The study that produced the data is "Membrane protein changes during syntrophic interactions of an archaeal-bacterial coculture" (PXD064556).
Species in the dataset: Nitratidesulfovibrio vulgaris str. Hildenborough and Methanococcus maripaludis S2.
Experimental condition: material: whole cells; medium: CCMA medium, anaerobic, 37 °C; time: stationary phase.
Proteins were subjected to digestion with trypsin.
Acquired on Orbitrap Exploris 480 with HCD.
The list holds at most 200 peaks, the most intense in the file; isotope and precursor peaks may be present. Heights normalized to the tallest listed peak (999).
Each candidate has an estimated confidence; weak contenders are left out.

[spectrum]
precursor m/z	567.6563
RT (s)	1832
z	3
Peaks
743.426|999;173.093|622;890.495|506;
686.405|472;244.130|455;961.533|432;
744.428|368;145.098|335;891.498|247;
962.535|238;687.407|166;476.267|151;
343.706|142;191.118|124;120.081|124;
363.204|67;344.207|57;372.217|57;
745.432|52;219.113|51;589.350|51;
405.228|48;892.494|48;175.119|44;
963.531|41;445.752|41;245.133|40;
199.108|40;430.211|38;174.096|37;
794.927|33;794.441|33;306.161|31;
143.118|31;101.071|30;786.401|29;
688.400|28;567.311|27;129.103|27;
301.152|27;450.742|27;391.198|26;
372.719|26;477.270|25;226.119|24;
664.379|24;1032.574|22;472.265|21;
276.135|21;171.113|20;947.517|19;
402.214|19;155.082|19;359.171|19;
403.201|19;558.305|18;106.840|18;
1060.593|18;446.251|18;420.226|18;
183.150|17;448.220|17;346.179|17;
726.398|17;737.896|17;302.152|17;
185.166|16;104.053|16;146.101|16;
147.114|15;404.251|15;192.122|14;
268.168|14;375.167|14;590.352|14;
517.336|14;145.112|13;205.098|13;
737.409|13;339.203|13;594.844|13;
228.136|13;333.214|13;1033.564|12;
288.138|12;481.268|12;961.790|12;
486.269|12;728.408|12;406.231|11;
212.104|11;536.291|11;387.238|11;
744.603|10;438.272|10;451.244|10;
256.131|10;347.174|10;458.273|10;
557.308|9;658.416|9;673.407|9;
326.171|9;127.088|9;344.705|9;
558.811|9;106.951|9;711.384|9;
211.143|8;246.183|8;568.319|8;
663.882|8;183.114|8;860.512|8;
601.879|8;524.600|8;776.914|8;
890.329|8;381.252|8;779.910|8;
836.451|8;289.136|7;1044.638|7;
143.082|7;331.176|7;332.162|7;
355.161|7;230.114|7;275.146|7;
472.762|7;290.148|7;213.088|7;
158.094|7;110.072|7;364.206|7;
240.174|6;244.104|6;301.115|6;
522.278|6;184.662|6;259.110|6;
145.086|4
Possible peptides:
  INEGVKLTDDVIASVK	0.90
PTMs: none
Molecular formula: C74H129N19O26
Calculated monoisotopic mass: 1699.9356 Da
Backbone bonds with an ion: 10 of 15
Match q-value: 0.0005
Organism: Nitratidesulfovibrio vulgaris
Precursor neutral mass: 1699.947 Da
Ion assignments: 147.114 [y1]; 246.183 [y2]; 333.214 [y3]; 404.251 [y4]; 517.336 [y5]; 947.517 [y9]; 1060.593 [y10]; 594.844 [y11(2+)]; 737.409 [y14(2+)]; 794.441 [y15(2+)]; 228.136 [b2]; 129.103 [y1-H2O]; 522.278 [y10-NH3(2+)]; 663.882 [y13-H2O(2+)]; 664.379 [y13-NH3(2+)]; 728.408 [y14-H2O(2+)]
Likely interfering peptide: TAAFGPIAVMR, 2+, precursor 567.31. Ions: 173.093 [b2]; 175.119 [y1]; 244.130 [b3]; 306.161 [y2]; 391.198 [b4]; 405.228 [y3]; 448.220 [b5]; 476.267 [y4]; 589.350 [y5]; 686.405 [y6]; 743.426 [y7]; 890.495 [y8]; 961.533 [y9]; 1032.574 [y10]